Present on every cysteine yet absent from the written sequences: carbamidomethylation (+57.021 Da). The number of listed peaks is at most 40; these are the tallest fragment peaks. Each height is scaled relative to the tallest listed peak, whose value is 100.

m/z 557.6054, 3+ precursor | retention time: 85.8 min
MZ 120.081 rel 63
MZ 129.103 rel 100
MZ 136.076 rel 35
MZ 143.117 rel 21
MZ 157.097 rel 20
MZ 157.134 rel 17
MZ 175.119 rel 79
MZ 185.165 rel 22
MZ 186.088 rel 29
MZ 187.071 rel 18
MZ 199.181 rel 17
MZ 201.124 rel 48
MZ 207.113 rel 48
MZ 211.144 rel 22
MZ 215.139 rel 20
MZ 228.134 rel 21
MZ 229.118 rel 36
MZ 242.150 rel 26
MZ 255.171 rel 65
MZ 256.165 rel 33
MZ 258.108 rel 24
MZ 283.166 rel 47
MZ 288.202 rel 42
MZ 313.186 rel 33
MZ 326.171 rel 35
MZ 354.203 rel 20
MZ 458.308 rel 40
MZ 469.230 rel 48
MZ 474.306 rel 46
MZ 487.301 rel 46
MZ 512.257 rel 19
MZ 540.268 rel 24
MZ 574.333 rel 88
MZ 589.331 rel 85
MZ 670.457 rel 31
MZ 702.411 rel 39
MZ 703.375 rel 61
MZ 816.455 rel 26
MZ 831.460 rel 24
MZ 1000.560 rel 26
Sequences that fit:
1. QFNYSAEELDSVIR, highly likely
Calculated mass: 1669.7948 Da
Bond coverage: 6 of 13
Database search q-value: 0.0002
Measured neutral mass: 1669.794 Da
Residues whose order the peaks leave open: Q1-E7, S11-V12
Marked peaks: 120.081 -> F immonium, 136.076 -> Y immonium, 175.119 -> y(1), 288.202 -> y(2), 474.306 -> y(4), 589.331 -> y(5), 702.411 -> y(6), 831.460 -> y(7)

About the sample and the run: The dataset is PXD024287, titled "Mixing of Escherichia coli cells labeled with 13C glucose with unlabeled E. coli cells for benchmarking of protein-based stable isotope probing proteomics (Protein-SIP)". The sample was prepared from Escherichia coli. Benchmark for protein-based stable isotope probing (Protein-SIP) algorithms. Escherichia coli was grown to near-complete labeling on M9 glucose in which 1% or 10% of the glucose was single-carbon (13C2) or fully labeled (13C1-6) 13C glucose, in triplicate cultures. Labeled cells were then mixed with unlabeled cells at fixed ratios (50% to 99% unlabeled) to test quantification of partial labeling. Sample conditions: strain: K-12; material: cell pellet; medium: M9 minimal medium with glucose. The proteins underwent trypsin digestion. Instrument: Q Exactive Plus; fragmentation: HCD.